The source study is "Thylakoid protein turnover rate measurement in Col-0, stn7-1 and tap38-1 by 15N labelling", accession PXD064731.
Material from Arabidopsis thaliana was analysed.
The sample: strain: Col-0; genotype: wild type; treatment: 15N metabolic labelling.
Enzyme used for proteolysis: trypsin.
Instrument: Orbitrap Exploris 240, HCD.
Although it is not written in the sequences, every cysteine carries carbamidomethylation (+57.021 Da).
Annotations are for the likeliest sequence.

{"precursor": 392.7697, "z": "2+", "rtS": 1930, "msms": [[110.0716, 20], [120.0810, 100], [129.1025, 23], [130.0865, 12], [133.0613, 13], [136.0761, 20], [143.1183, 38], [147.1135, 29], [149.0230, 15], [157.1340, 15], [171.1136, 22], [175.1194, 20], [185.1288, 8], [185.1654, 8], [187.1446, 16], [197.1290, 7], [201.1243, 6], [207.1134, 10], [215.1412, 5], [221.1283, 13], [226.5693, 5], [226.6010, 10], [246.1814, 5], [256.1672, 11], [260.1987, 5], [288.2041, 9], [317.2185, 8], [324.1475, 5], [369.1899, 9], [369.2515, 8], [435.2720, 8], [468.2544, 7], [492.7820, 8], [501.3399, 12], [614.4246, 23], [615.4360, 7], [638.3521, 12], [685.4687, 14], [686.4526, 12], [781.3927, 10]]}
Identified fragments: 129.1025 = y1-18, 130.0865 = y1-17, 143.1183 = a2, 147.1135 = y1, 171.1136 = b2, 246.1814 = y2, 256.1672 = int ALA, 317.2185 = y3, 369.2515 = int ALAL, 501.3399 = y5, 614.4246 = y6, 685.4687 = y7
Suggested sequence: VALALAVK (prob. 0.99)
Mods: none; Elemental formula: C37H69N9O9; Mass error: +3.8 ppm; Bond coverage: 6 of 7; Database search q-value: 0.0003